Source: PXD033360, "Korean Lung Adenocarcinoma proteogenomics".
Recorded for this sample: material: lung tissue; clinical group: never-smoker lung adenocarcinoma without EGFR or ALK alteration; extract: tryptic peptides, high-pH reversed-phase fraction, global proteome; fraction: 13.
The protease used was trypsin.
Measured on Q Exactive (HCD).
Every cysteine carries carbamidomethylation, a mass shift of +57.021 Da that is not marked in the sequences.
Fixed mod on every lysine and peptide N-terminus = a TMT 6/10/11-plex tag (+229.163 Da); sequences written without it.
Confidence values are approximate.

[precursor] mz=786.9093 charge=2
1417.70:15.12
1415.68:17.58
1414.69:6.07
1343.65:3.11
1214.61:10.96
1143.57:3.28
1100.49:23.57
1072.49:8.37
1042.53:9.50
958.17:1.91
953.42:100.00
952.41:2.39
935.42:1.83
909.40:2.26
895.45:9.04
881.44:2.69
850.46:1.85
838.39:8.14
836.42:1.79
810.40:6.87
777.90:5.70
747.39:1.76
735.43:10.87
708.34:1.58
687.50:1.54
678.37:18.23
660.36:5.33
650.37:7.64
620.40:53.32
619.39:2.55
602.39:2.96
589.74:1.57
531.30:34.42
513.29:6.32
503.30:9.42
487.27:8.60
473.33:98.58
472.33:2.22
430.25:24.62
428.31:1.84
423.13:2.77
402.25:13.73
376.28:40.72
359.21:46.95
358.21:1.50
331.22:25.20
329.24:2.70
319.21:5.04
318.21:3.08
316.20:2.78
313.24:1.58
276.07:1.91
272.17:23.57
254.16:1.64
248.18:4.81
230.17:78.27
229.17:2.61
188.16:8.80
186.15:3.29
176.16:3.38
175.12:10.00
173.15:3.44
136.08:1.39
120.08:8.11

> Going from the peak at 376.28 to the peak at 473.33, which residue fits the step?
The match is proline (P): gap 97.05, residue mass 97.05.

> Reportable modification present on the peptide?
No, none to report.

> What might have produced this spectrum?
EATFCDFPK, probability 99%

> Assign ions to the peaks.
mz,ion
120.08,F immonium
230.17,cleaved tag
276.07,CD internal
331.22,a1
359.21,b1
376.28,y1
402.25,a2
423.13,FCD internal
430.25,b2
473.33,y2
503.30,a3
513.29,b3-H2O
531.30,b3
602.39,y3-H2O
620.40,y3
650.37,a4
660.36,b4-H2O
678.37,b4
735.43,y4
777.90,parent-H2O++
810.40,a5
838.39,b5
895.45,y5
935.42,b6-H2O
953.42,b6
1042.53,y6
1072.49,a7
1100.49,b7
1143.57,y7
1214.61,y8

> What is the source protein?
Complement factor H-related protein 1 (CFHR1, Q03591), residues 19 to 27.

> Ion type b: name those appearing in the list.
b1, b2, b3, b4, b5, b6 and b7.